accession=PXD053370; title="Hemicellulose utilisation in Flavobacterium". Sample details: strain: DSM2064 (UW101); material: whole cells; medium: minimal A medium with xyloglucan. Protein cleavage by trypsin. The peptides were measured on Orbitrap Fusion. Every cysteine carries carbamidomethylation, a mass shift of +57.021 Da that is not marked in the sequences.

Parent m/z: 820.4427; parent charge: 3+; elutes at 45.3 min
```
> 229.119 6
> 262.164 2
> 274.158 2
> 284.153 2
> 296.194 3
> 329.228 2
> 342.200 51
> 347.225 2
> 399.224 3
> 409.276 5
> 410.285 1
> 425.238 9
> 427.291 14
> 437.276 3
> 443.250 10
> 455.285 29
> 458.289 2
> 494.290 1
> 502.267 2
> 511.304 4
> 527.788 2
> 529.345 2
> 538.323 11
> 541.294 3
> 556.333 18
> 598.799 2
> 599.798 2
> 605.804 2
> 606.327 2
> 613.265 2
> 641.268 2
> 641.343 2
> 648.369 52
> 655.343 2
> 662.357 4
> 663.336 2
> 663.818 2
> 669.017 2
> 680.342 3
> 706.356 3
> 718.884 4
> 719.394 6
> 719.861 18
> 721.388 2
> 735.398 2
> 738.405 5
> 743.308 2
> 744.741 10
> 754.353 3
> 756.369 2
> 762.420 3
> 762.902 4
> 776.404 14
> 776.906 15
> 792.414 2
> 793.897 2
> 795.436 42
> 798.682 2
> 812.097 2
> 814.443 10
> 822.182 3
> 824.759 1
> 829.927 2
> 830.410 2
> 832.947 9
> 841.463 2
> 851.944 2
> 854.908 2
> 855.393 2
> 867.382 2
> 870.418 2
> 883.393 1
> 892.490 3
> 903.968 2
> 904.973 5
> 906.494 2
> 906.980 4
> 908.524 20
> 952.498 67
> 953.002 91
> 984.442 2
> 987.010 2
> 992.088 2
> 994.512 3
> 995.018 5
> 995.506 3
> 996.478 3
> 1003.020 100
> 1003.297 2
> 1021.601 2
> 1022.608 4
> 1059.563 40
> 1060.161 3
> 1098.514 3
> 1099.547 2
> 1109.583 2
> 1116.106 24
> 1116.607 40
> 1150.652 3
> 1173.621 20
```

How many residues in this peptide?
21 residues long.

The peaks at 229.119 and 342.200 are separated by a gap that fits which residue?
The interval measures 113.081 and matches leucine or isoleucine (L/I), residue mass 113.084.

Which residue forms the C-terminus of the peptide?
Lysine, K.

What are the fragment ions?
b2 (229.12); b3 (342.20); y3 (347.23); a4 (427.29); b4-H2O (437.28); DLIT internal (443.25); b4 (455.29); y4 (494.29); PGFIS internal (502.27); y9^2+ (511.30); b5-H2O (538.32); b5 (556.33); b10^2+ (598.80); PNYHE internal (641.27); y6 (648.37); b11^2+ (655.34); b12^2+ (719.86); PNYHEI internal (754.35); b13^2+ (776.40); b13^2+ iso1 (776.91); y7 (795.44); prec-H2O^3+ (814.44); b14^2+ (832.95); y15^2+ (903.97); y8 (908.52); y16^2+ (952.50); y16^2+ iso1 (953.00); y17-NH3^2+ (994.51); y17-NH3^2+ iso1 (995.02); y17^2+ (1003.02); y9 (1021.60); y18^2+ (1059.56); y19^2+ (1116.11); y19^2+ iso1 (1116.61); y10 (1150.65); y20^2+ (1173.62)

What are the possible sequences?
IDLITPNYHEIEILFPGFISK
Estimated confidence: secure, 99%

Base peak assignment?
The ion y17^2+ gives the peak at m/z 1003.020; it corresponds to the last 17 residues (TPNYHEIEILFPGFISK), charge 2+.

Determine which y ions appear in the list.
y3, y4, y6, y7, y8, y9, y10, y15, y16, y17, y18, y19 and y20.

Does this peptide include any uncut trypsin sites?
There are none.

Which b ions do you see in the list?
b2, b3, b4, b5, b10, b11, b12, b13 and b14.